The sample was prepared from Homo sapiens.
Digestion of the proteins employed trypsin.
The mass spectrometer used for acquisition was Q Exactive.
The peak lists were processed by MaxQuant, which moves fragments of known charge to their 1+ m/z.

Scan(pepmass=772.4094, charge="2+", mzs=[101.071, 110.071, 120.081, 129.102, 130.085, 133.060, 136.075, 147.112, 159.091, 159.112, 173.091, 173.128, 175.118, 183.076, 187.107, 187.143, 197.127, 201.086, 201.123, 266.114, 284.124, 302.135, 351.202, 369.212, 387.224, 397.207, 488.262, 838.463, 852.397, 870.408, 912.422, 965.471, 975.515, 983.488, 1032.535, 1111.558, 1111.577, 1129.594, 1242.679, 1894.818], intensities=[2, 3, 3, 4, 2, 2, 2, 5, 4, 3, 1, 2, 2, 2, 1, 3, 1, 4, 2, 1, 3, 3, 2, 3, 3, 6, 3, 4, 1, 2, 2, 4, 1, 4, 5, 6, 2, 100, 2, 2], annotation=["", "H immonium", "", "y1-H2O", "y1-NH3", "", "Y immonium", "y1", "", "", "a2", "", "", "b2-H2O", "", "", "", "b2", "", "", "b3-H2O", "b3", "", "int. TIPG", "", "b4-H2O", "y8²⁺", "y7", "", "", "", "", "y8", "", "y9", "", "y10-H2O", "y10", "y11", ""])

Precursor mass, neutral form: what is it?
Mass (neutral) 1542.804 Da, computed as (m/z − 1.00728) × 2.

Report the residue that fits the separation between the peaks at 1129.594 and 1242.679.
For a gap of 113.085, the match is leucine or isoleucine (L/I), with residue mass 113.084.

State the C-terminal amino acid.
K, that is, lysine.

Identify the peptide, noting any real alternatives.
EATIPGHLNSYTIK [99%]

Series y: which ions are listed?
y1, y7, y8, y9, y10 and y11.

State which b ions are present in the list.
b2 and b3.

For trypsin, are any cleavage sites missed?
Missed sites: 0.

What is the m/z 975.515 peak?
Identity of m/z 975.515: y8 - the last 8 residues (HLNSYTIK), charge 1+.